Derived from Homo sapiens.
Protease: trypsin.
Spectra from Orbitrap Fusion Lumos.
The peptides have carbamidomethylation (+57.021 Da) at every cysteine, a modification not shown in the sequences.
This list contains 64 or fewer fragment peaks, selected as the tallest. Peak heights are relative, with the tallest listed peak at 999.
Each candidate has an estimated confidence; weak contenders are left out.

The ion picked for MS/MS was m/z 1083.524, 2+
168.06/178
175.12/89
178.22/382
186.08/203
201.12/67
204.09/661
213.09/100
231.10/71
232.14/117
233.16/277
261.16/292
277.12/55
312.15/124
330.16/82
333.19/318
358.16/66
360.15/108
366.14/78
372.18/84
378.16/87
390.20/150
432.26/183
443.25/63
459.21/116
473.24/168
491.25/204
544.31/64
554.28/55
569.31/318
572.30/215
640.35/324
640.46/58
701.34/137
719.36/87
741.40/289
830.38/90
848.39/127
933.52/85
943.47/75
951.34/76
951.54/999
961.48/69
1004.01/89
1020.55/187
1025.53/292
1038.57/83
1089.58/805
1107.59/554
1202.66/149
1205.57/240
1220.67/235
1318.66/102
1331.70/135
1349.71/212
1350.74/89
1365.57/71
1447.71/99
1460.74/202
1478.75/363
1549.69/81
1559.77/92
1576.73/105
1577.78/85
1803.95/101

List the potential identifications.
{"LFETVEELSS[+79.9663]PLTAHVTGR": "95%"}

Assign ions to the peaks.
y9 951.54; y11-H3PO4 1107.59; y14-H3PO4 1478.75; y6 640.35; y3 333.19; y5 569.31; b2 261.16; y7 741.40; a2 233.16; y11 1205.57; y12-H3PO4 1220.67; b5-H2O 572.30; y13-H3PO4 1349.71; b4 491.25; y10-H3PO4 1020.55; y4 432.26; b4-H2O 473.24; b3 390.20; b6-H2O 701.34; b7 848.39; internal ETV-H2O 312.15; y2 232.14; internal FET-H2O 360.15; y14 1576.73; y12 1318.66; internal ET-H2O 213.09; y13 1447.71; b7-H2O 830.38; y1 175.12; b6 719.36; internal FET 378.16; y9-H2O 933.52; internal ETV 330.16; b8-H2O 943.47; internal ET 231.10; b8 961.48; internal TV 201.12; internal VEE 358.16; internal FE 277.12

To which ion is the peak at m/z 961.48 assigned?
The peak at m/z 961.48 is assigned to b8, which represents the first 8 residues (LFETVEEL), charge 1+.